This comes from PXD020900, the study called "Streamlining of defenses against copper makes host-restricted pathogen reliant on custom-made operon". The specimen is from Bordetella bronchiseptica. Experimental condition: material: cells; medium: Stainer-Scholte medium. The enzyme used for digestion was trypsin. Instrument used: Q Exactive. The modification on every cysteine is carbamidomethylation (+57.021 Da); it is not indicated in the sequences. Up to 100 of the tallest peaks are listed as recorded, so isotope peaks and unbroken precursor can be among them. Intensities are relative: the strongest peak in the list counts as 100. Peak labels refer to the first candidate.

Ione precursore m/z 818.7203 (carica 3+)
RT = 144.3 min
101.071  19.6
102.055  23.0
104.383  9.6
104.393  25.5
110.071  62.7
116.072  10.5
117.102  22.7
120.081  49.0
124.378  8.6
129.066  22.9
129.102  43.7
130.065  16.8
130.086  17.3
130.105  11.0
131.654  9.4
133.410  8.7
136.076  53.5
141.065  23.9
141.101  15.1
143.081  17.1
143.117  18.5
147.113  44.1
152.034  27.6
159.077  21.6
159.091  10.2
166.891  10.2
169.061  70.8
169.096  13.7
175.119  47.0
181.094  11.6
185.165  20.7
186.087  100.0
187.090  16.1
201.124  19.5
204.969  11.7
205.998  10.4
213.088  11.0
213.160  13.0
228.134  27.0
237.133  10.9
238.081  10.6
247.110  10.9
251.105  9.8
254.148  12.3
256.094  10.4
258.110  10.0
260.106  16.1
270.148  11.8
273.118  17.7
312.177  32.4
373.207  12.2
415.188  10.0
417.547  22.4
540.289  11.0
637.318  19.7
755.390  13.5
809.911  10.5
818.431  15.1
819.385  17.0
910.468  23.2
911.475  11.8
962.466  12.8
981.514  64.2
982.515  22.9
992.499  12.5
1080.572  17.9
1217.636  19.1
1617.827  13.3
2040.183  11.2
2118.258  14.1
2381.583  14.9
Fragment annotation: 175.119 is y1+ +R | 312.177 is y2+ +H | 540.289 is y4+ +VE | 910.468 is y8+ | 981.514 is y9+ +A | 1080.572 is y10+ +V | 1217.636 is y11+ +H | 1617.827 is y15+ | 186.087 is b2+ +GQ | 273.118 is b3+ +S | 169.061 is b2-NH3+ | 256.094 is b3-NH3+ | 101.071 is imm Q | 102.055 is imm E | 110.071 is imm H | 120.081 is imm F | 187.090 is b2+ isotope | 911.475 is y8+ isotope | 982.515 is y9+ isotope
Sequences that fit: {"GQSSNDTFPTAMHVAAAVEVEHR": "90%"}
PTMs: none
Calculated mass: 2453.1394 Da
Matched intensity: 42%
From protein: Fumarate hydratase class II (fumC, Q7WG65)
Protein's organism: Bordetella bronchiseptica
Observed mass: 2453.139 Da
Residues the ladder does not order: G1-Q2, S4-F8, P9-M12, A16-E19, V20-E21